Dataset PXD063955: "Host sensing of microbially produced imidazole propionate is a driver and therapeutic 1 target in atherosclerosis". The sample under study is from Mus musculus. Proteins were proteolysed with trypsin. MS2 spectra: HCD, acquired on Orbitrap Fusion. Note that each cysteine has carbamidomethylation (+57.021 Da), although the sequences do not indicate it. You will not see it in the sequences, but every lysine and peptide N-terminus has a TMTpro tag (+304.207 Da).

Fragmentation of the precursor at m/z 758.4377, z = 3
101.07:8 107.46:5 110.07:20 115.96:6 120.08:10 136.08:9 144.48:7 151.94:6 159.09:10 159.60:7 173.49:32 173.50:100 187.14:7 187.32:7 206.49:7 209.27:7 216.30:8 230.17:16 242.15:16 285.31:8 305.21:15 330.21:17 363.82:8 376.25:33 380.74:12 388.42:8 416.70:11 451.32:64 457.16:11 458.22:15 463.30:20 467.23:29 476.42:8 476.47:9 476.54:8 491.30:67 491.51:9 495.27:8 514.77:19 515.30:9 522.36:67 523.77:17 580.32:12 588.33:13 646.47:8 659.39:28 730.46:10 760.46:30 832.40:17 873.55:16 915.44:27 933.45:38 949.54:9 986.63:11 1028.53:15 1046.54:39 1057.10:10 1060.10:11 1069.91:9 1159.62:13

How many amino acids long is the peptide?
Number of residues: 15.

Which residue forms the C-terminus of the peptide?
Lysine, written K.

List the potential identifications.
* APDEDTLIQLLTHAK (prob. 99%)

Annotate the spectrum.
451.32 → y1
522.36 → y2
330.21 → y3++
760.46 → y4
380.74 → y4++
873.55 → y5
986.63 → y6
949.54 → y14++
376.25 → b1
588.33 → b3
832.40 → b5
933.45 → b6
1046.54 → b7
1159.62 → b8
915.44 → b6-H2O
1028.53 → b7-H2O
242.15 → internal IQ
457.16 → internal PDED
101.07 → immonium Q
110.07 → immonium H
305.21 → intact tag

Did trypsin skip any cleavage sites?
No missed cleavages.

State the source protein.
Peptidyl-tRNA hydrolase 2, mitochondrial (Ptrh2, Q8R2Y8), residues 122 to 136.

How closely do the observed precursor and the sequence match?
Calculated m/z: 758.4381; error: -0.5 ppm.